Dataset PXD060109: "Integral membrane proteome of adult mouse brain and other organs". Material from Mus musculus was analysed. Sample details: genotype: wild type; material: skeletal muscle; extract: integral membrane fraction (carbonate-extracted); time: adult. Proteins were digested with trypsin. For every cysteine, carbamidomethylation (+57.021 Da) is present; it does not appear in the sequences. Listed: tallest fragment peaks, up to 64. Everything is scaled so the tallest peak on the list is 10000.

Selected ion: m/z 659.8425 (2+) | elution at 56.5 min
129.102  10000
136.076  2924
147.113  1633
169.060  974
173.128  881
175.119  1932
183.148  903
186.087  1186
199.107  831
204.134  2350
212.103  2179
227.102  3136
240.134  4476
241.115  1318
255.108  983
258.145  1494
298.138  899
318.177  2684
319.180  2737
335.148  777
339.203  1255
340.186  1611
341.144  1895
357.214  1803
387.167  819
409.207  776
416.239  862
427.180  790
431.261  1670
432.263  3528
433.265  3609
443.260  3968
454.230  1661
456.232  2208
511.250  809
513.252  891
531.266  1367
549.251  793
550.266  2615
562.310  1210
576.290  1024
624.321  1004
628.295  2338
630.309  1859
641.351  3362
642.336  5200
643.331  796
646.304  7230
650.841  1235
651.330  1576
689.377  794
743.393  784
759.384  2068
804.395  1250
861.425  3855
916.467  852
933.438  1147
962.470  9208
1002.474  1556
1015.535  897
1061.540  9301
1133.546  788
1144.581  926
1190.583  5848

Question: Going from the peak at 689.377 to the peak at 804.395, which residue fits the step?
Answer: A gap of 115.018 fits serine (S) with formylation, residue mass 115.027.

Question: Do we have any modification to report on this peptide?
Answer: Yes, the peptide is modified: formylation on S6.

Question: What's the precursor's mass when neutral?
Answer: 1317.670 Da, obtained as 2 × (m/z − 1.00728).

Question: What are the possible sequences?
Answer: KEVTGS(fo)IQLCR (confidence 90%)

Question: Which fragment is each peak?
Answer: y9 at 1061.540, y8 at 962.470, y10 at 1190.583, b2-H2O at 240.134, y7 at 861.425, y1 at 175.119, b6 at 630.309, b3 at 357.214, b3-NH3 at 340.186, p-NH3^2 at 651.330, b2 at 258.145, b2-NH3 at 241.115, b3-H2O at 339.203, y6 at 804.395, p-H2O^2 at 650.841, y4 at 576.290, y5 at 689.377, b7 at 743.393, y2 at 335.148

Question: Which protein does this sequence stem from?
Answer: Sarcoplasmic/endoplasmic reticulum calcium ATPase 1 (Atp2a1, Q8R429), residues 605 to 615.